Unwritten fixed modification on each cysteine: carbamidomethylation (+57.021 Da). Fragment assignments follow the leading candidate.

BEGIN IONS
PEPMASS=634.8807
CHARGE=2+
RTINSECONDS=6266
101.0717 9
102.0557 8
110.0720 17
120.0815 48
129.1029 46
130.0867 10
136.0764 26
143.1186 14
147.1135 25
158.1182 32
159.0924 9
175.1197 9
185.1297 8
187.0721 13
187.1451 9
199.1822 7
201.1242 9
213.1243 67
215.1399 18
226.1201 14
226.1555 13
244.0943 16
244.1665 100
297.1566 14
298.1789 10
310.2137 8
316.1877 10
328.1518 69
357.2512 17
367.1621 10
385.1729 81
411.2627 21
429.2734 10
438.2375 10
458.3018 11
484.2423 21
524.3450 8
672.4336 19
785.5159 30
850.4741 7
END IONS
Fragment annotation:
m/z 147.1135: y1+ +K
m/z 244.1665: y2+ +P
m/z 357.2512: y3+ +L
m/z 458.3018: y4+ +T
m/z 672.4336: y6+ +TL
m/z 785.5159: y7+ +L
m/z 213.1243: b2+ +[Formyl]-LA
m/z 328.1518: b3+ +D
m/z 385.1729: b4+ +G
m/z 484.2423: b5+ +V
m/z 129.1029: y1-H2O+
m/z 130.0867: y1-NH3+
m/z 226.1555: y2-H2O+
m/z 367.1621: b4-H2O+
m/z 185.1297: a2+
m/z 187.0721: int. AD
m/z 187.1451: int. LT-CO
m/z 215.1399: int. LT
m/z 244.0943: int. ADG
m/z 298.1789: int. TLT-H2O
m/z 316.1877: int. TLT
m/z 429.2734: int. LTLT
Hits:
* [Formyl]-LADGVLTLTLPK, probability 0.90
Mods: formylation on the N-terminus
Molecular formula: C58H101N13O18
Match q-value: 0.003
Measured neutral mass: 1267.747 Da

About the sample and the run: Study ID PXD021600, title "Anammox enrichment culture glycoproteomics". Species in the dataset: Candidatus Kuenenia stuttgartensis and Candidatus Brocadia sapporoensis. The study characterises the surface-layer protein glycosylation of anammox bacteria, mainly Ca. Kuenenia stuttgartiensis, using a new untargeted glycoproteomics approach that bins glycan masses from high-resolution shotgun proteomics data. Enrichment culture biomass and a gel-isolated putative surface-layer protein of Ca. Brocadia sapporoensis were analysed. Recorded for this sample: material: enrichment culture biomass. Digestion enzyme: trypsin. Which instrument and fragmentation? Q Exactive and HCD.